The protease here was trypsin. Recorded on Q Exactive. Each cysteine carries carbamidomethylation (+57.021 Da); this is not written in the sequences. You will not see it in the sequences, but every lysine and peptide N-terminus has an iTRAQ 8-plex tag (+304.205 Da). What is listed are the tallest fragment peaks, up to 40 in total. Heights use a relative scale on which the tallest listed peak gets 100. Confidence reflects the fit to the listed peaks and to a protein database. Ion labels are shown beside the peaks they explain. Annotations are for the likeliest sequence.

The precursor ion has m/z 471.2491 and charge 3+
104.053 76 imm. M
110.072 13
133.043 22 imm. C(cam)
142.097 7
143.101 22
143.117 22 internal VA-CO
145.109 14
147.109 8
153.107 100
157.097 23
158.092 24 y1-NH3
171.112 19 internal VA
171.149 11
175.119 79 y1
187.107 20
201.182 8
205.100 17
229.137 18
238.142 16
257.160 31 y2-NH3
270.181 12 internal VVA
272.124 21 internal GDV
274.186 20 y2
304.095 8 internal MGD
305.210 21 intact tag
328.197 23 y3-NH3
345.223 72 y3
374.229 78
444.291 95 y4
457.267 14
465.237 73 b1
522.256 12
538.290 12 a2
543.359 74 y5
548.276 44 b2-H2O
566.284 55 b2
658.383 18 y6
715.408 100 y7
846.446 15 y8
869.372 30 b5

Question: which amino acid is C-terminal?
R, arginine.

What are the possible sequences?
{"CTMGDVVAVR": "99%"}

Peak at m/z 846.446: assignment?
The peak at m/z 846.446 comes from y8, that is, the last 8 residues (MGDVVAVR), charge 1+.

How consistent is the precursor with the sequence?
theoretical_mz=471.2495; error=-0.8 ppm.